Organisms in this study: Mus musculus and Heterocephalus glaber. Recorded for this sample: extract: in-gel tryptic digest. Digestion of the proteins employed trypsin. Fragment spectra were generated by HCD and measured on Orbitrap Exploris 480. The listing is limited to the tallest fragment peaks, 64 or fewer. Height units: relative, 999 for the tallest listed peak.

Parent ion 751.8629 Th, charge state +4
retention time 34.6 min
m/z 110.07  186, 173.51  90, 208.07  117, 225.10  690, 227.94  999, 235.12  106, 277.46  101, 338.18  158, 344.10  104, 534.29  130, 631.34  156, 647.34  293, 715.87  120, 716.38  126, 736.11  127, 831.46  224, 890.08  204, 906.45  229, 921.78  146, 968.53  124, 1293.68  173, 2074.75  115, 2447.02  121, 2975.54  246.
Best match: SHLNQEKEM[+15.9949]FAQDHPEVHSLEEVVR 90%
Molecular formula: C128H198N38O44S | Calculated monoisotopic mass: 3003.4145 Da | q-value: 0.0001 | Neutral mass: 3003.422 Da | Residues the ladder does not order: S1-H2, N4-D13, P15-E16, S19-L20, E21-R25
Labelled peaks:
- H immonium, 110.07
- b2, 225.10
- internal-HP, 235.12
- b3, 338.18
- y9++, 534.29
- y5, 631.34
- y11++, 647.34
- y12++, 715.87
- y7, 831.46
- y8, 968.53
- y11, 1293.68